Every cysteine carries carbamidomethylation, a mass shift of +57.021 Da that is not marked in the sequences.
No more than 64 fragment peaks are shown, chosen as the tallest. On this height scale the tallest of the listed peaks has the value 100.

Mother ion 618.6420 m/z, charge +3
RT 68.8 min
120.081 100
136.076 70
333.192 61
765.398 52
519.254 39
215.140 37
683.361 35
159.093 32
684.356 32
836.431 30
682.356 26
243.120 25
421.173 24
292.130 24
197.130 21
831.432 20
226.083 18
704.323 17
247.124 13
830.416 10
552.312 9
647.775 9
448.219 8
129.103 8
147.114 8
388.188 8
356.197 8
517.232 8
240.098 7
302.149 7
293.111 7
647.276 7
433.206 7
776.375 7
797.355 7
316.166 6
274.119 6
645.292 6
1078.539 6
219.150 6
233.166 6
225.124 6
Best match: ELYEQINQAFVADWK
ID confidence: confident, 99%
Formula: C86H124N20O26
Calculated mass: 1852.8996 Da
Precursor mass error: +2.5 ppm
Share of listed intensity explained: 63%
Bonds covered: 7 of 14
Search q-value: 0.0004
Species: Brucella abortus
Measured neutral mass: 1852.904 Da
Order taken from the database: E1-I6, N7-Q8, F10-V11
Matched peaks:
120.081: imm. F
129.103: y1-H2O
136.076: imm. Y
147.114: y1
159.093: imm. W
215.140: a2
225.124: b2-H2O
293.111: int YE
316.166: y2-NH3
333.192: y2
388.188: b3-H2O
421.173: int YEQ
433.206: int FVAD
448.219: y3
517.232: b4-H2O
519.254: y4
645.292: b5-H2O
765.398: y6
776.375: b6
836.431: y7
1078.539: y9

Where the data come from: Sampled organism(s): Brucella abortus. Cells were washed, sonicated in lysis buffer, then proteins were reduced, alkylated and trypsin-digested in solution. Nano-LC C18, 195 min gradient, Q Exactive HF, data-dependent top-15 HCD, label-free quantification with Proteome Discoverer/SEQUEST. Conditions of this sample: strain: 104-M; material: cells. The digesting enzyme was trypsin.